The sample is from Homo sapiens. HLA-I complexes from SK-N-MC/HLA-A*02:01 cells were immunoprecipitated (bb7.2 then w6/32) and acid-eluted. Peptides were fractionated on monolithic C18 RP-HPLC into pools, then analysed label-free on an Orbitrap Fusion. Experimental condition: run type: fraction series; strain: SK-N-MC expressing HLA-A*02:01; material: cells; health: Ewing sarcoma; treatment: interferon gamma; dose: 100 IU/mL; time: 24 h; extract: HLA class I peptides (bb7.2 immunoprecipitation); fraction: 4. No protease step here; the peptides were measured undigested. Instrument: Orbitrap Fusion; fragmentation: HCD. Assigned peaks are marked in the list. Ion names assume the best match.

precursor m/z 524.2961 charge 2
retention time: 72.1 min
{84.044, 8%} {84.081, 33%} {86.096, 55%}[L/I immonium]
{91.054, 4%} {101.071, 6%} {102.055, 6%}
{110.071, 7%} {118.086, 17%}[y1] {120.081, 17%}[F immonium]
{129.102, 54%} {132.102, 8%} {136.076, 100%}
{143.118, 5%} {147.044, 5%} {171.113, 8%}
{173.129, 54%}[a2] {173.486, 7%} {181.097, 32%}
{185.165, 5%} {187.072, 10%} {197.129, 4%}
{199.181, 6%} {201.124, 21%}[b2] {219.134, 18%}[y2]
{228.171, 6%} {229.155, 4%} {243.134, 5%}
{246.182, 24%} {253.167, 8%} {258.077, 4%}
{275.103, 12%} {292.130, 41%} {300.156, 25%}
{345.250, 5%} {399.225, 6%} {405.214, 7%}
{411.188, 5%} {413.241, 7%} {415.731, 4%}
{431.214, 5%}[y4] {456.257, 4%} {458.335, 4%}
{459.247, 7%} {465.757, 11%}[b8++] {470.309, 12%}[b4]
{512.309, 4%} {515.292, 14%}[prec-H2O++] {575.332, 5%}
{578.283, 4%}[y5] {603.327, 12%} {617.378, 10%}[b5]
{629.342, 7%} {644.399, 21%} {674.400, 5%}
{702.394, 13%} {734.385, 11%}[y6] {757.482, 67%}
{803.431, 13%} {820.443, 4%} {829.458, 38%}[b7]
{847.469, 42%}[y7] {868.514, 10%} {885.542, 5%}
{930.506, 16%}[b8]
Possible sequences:
#1 SIIRFPDTV (99%)
Precursor error: +1.5 ppm
Backbone bonds with an ion: 6 of 8
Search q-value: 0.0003
Residues whose order the peaks leave open: S1-I2, P6-D7
Apparently also in the isolation window: YQLGELVKV, 2+, precursor 524.81. Ions: y2 at 246.182; b2 at 292.130; y3 at 345.250; b3 at 405.214; y4 at 458.335; y6 at 644.399; y7 at 757.482; b7 at 803.431; y8 at 885.542